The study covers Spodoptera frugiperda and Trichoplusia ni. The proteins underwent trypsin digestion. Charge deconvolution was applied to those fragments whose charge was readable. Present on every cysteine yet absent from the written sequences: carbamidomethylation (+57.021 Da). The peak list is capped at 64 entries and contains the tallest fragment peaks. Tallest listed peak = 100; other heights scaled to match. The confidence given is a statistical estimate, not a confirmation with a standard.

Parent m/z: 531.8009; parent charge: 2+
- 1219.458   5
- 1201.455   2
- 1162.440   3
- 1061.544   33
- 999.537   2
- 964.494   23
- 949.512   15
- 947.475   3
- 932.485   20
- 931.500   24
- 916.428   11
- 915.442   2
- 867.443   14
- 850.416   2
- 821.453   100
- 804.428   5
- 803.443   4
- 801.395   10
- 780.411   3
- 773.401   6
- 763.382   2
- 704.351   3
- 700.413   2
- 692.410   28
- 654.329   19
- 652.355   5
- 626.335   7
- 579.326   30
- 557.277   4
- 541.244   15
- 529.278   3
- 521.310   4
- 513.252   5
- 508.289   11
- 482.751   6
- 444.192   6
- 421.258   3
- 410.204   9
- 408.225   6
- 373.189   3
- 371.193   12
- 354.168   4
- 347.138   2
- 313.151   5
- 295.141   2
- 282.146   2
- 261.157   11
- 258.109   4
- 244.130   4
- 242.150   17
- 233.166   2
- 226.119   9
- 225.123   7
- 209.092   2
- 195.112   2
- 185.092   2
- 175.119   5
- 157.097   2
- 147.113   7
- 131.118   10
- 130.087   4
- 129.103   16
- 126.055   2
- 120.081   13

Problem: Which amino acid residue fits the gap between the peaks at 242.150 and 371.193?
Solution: The gap is 129.043, which matches glutamate (E), residue mass 129.043.

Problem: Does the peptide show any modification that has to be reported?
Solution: No, none to report.

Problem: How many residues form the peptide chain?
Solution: 9 amino acid residues.

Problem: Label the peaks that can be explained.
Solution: 175.119 y1; 421.258 y3; 508.289 y4; 579.326 y5; 692.410 y6; 821.453 y7; 949.512 y8; 242.150 b2; 371.193 b3; 803.443 y7-H2O; 804.428 y7-NH3; 931.500 y8-H2O; 932.485 y8-NH3; 225.123 b2-NH3; 354.168 b3-NH3; 258.109 int QE; 120.081 immonium F

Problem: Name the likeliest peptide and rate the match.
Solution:
1. IQEIASFVR - 99%

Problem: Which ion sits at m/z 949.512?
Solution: The annotation at m/z 949.512 is y8, which stands for the last 8 residues (QEIASFVR), charge 1+.

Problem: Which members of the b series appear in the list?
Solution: b2 and b3.

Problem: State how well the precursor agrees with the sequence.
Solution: The calculated m/z comes out at 531.8007, for an error of +0.3 ppm.